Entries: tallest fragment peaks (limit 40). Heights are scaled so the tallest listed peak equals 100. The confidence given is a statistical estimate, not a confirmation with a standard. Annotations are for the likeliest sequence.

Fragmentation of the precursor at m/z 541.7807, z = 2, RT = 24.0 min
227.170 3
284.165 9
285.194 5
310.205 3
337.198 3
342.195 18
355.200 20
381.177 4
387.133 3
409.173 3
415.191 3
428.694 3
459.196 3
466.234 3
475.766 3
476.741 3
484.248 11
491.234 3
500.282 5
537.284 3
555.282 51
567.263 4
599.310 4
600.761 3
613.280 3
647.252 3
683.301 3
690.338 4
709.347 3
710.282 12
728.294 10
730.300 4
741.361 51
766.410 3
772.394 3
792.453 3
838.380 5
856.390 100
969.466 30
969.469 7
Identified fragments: 284.165 y2 +HK, 355.200 y3 +A, 484.248 y4 +E, 555.282 y5 +A, 741.361 y6 +W, 856.390 y7 +D, 428.694 y7++, 969.469 y8 +L, 227.170 b2 +LL, 342.195 b3 +D, 599.310 b5 +WA, 466.234 y4-H2O, 537.284 y5-H2O, 838.380 y7-H2O, 415.191 int(LDW)
First choice: LLDWAEAHK
Match confidence: very high
Elemental formula: C50H75N13O14; Calculated monoisotopic mass: 1081.5556 Da; Precursor mass error: -8.1 ppm; Intensity explained: 70%; Bonds covered: 7 of 8; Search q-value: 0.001; Peptide ends: one end was not made by the enzyme; Residues the ladder does not order: H8-K9

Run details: Proteolytic enzyme: trypsin.